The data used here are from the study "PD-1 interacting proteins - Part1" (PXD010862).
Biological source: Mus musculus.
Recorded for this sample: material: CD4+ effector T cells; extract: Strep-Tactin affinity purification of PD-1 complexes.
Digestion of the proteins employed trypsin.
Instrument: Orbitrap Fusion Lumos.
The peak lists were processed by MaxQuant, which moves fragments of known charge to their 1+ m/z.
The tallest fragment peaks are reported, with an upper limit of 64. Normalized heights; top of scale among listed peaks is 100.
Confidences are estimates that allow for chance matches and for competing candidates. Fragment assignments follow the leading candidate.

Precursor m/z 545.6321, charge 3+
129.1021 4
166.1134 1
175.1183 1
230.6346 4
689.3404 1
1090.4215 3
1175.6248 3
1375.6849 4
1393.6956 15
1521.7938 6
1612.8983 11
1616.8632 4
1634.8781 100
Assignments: 175.12 = y1 +R; 166.11 = y2^2+ +R; 230.63 = y3^2+ +E; 1393.70 = y11; 1521.79 = y12 +K; 1175.62 = b10; 1375.68 = y11-H2O; 1634.88 = precursor
Best hit: LKDVLLQVEDERR plus a sodium ion in place of a proton (+21.982 Da), site not determined (toss-up)
Observed mass: 1633.874 Da